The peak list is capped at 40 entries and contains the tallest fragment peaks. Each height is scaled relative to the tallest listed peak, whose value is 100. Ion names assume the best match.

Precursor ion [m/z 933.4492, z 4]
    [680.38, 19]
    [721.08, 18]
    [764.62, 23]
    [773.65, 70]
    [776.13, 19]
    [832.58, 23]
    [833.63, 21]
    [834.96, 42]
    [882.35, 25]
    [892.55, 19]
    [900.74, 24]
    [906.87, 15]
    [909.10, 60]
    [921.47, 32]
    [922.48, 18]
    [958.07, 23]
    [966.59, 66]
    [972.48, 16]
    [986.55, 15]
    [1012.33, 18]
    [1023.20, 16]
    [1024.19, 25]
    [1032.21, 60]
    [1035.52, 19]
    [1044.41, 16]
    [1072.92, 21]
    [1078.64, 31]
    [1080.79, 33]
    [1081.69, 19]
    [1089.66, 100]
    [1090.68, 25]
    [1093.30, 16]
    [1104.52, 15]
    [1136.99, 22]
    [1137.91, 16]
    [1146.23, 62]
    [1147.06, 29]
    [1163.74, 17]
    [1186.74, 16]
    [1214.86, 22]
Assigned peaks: 773.65 is y(14)++, 909.10 is y(17)++, 966.59 is y(18)++, 1032.21 is y(19)++, 1089.66 is y(20)++, 1146.23 is y(21)++, 834.96 is b(14)++, 986.55 is b(17)++, 1186.74 is b(20)++, 680.38 is b(6)-H2O+ or y(13)++
Peptide candidates:
1. VKEIIDSYDTYLLDMDGTLWGTDHYSSIPGTPK (90%)
Modified residues: none; Share of listed intensity explained: 44%; Bond coverage: 8 of 32; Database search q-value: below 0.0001; Neutral mass: 3729.768 Da

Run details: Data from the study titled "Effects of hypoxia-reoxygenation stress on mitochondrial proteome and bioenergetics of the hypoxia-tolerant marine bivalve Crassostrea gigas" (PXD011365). The sample was taken from Magallana gigas. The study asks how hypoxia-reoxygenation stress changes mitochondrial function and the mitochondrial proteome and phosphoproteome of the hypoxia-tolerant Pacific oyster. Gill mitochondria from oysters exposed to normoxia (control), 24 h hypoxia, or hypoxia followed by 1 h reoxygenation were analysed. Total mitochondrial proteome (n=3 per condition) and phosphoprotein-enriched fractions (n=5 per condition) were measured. Recorded for this sample: material: gill mitochondria; extract: phosphoprotein-enriched mitochondrial proteins. Peptides were generated by digestion with trypsin. The fragment scans are low resolution (about ±0.5 m/z).